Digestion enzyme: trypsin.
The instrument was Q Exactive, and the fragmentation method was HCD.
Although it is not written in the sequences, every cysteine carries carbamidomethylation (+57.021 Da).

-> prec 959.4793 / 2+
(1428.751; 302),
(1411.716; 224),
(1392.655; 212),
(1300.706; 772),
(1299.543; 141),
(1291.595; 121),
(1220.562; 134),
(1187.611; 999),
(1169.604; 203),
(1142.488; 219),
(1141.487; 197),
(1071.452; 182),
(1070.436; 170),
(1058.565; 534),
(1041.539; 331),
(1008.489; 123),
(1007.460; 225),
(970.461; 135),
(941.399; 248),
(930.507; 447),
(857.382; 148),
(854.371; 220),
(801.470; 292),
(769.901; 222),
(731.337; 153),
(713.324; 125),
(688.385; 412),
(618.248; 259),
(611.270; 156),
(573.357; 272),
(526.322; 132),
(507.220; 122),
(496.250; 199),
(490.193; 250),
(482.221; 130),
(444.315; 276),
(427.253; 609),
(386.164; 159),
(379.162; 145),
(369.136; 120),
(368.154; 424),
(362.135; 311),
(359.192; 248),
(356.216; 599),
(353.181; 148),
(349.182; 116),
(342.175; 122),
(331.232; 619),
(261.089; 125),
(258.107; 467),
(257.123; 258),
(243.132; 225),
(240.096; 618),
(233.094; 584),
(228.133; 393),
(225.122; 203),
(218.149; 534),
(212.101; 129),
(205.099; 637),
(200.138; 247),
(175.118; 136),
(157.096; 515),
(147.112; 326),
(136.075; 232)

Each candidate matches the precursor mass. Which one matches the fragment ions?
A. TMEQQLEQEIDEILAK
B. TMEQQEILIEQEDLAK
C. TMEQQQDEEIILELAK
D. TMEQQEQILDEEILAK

Best fit: A
The number of matched b and y ions is 16 for A, 10 for B, 10 for C and 12 for D.

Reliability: 99%
Peak annotations:
m/z 147.112: y1
m/z 200.138: y2-H2O
m/z 205.099: a2
m/z 218.149: y2
m/z 225.122: int LE-H2O
m/z 233.094: b2
m/z 240.096: int EQ-H2O
m/z 243.132: int LE
m/z 257.123: int QQ
m/z 258.107: int EQ
m/z 261.089: int ME
m/z 331.232: y3
m/z 356.216: int EIL
m/z 362.135: b3
m/z 368.154: int EQQ-H2O
m/z 386.164: int EQQ
m/z 427.253: int EILA
m/z 444.315: y4
m/z 490.193: b4
m/z 573.357: y5
m/z 618.248: b5
m/z 688.385: y6
m/z 713.324: b6-H2O
m/z 731.337: b6
m/z 769.901: y13-H2O++
m/z 801.470: y7
m/z 930.507: y8
m/z 1041.539: y9-NH3
m/z 1058.565: y9
m/z 1169.604: y10-H2O
m/z 1187.611: y10
m/z 1411.716: y12-NH3
m/z 1428.751: y12